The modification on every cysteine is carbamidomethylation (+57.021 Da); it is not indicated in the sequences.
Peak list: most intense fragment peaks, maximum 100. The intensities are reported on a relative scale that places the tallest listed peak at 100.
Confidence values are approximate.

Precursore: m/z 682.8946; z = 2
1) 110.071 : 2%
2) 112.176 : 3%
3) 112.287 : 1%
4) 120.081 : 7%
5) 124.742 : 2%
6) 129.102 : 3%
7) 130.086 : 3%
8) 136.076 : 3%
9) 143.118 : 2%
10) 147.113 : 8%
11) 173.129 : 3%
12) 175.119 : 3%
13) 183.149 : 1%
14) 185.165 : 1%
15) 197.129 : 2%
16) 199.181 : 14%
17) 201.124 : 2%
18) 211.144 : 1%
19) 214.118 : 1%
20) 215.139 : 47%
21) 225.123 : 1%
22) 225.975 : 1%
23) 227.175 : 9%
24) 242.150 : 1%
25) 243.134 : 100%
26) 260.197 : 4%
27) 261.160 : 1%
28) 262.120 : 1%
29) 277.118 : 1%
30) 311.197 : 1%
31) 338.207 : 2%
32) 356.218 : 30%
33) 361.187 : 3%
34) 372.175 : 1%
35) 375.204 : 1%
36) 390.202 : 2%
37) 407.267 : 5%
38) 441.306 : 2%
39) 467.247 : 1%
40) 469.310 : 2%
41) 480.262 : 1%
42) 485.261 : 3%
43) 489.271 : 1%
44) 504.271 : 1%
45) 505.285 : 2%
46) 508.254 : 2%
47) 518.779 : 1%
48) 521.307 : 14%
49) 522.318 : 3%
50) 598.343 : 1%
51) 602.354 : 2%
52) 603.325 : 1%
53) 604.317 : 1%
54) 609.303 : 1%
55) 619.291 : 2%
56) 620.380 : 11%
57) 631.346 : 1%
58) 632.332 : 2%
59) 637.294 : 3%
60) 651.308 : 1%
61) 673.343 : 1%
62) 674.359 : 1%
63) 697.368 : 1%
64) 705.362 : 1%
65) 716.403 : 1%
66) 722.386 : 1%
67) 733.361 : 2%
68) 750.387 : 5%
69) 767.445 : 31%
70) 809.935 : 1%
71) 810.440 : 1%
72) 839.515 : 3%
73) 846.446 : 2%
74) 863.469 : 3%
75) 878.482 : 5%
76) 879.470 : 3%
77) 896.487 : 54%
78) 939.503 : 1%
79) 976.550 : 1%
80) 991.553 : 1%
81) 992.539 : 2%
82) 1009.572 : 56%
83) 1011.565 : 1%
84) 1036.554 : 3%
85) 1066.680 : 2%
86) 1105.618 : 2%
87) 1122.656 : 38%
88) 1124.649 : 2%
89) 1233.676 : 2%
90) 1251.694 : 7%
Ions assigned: 120.081 (immonium F), 129.102 (y1-H2O), 130.086 (y1-NH3), 147.113 (y1), 199.181 (internal IL-CO), 214.118 (internal VN), 215.139 (a2), 225.123 (b2-H2O), 227.175 (internal IL), 243.134 (b2), 260.197 (y2), 261.160 (internal FL), 262.120 (internal NF), 277.118 (internal EF), 338.207 (b3-H2O), 356.218 (b3), 361.187 (internal FVN), 375.204 (internal NFL), 390.202 (internal LEF), 407.267 (y3), 485.261 (internal EILE), 489.271 (internal LEFV), 505.285 (y8^2), 508.254 (internal FVNF), 521.307 (y4), 598.343 (b5), 620.380 (y5), 767.445 (y6), 878.482 (y7-H2O), 896.487 (y7), 991.553 (y8-H2O), 992.539 (y8-NH3), 1009.572 (y8), 1122.656 (y9), 1251.694 (y10)
Candidates:
- LEILEFVNFLK (confidence 0.99)
Mods: none; Error: -0.4 ppm; Intensity explained: 83%; Backbone bonds with an ion: 10 of 10; Neutral mass: 1363.775 Da; Residues the ladder does not order: none

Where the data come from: Origin (species): Scophthalmus maximus. Sample details: material: liver lipid droplets; time: 48 hours post-injection; treatment: PBS injection (control). The protein sample was treated with trypsin for digestion. For these measurements the instrument was Q Exactive HF and fragmentation was done by HCD.